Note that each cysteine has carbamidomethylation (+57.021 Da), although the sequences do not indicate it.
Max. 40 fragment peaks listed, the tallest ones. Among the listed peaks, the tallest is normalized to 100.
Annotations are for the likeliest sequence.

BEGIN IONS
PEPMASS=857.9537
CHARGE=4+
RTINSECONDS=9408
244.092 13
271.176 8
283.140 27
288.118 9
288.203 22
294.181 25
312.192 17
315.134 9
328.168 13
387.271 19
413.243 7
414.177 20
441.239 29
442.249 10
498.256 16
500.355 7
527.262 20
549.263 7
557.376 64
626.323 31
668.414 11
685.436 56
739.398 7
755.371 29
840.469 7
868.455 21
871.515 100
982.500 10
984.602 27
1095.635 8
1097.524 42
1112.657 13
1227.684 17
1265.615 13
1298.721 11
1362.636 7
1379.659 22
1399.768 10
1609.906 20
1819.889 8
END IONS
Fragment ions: y2 +LR 288.203, y3 +V 387.271, y4 +L 500.355, y5 +G 557.376, y6 +Q 685.436, y7 +W 871.515, y8 +L 984.602, y9 +Q 1112.657, y10 +D 1227.684, y11 +A 1298.721, y12 +T 1399.768, y14 +PL 1609.906, b3 +FEH 414.177, b4 +L 527.262, b5 +V 626.323, b6 +E 755.371, b7 +I 868.455, b8 +N 982.500, b9 +D 1097.524, b9^2 549.263, b11 +PA 1265.615, b12 +N 1379.659, b16 1819.889, y2-NH3 271.176, y6-NH3 668.414, y9-NH3 1095.635, b12-NH3 1362.636, internal-DQ 244.092, internal-PAN 283.140, internal-TAD 288.118, internal-PTL-H2O 294.181, internal-PTL 312.192, internal-PLTAD 498.256
Likeliest peptide: FEHLVEINDPANPTLEPLTADQLWQGLVLR
Conf.: near certain, 99%
Modified residues: none | Monoisotopic mass: 3427.7776 Da | Mass error: +2.4 ppm | Intensity explained: 90% | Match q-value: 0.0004 | Observed mass: 3427.786 Da | Residues the ladder does not order: F1-H3, P10-A11, P13-E16, P17-L18, L29-R30

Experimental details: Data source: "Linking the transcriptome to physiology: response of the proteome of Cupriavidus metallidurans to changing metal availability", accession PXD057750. Organism: Cupriavidus metallidurans CH34. Experimental condition: medium: Tris-buffered mineral salt medium with sodium gluconate. Cleavage enzyme: trypsin. Fragmentation by HCD; spectra measured on Orbitrap Exploris 480.